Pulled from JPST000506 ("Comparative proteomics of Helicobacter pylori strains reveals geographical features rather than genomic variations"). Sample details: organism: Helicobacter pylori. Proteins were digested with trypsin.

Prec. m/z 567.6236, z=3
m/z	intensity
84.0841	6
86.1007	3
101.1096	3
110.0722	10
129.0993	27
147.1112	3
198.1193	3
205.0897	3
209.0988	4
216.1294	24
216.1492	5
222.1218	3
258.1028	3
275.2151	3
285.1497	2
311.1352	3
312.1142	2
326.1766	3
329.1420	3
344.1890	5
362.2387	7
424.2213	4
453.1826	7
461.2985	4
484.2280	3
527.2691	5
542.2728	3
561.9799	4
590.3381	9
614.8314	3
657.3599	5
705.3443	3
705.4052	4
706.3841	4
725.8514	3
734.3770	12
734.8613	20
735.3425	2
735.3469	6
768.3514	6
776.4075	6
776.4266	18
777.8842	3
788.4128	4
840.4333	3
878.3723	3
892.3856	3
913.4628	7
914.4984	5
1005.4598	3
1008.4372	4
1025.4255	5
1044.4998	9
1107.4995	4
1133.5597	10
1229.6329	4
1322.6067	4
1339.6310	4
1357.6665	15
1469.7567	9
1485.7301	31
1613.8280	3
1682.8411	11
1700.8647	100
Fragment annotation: 147.1112: y1, 362.2387: y3, 776.4075: y7, 913.4628: y8, 1044.4998: y9, 614.8314: y11++, 1357.6665: y12, 1485.7301: y13, 1613.8280: y14, 344.1890: b3, 657.3599: b6, 788.4128: b7, 1339.6310: b12, 777.8842: b14++, 734.3770: y13-H2O++, 734.8613: y13-NH3++, 326.1766: b3-H2O, 1322.6067: b12-NH3, 1700.8647: precursor, 311.1352: internal QEA-H2O, 329.1420: internal QEA, 110.0722: Imm-H
Match: SKQEALMHADEVSKK
Conf.: firm
Modified residues: none | Monoisotopic mass: 1699.8563 Da | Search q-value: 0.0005 | Observed mass: 1699.849 Da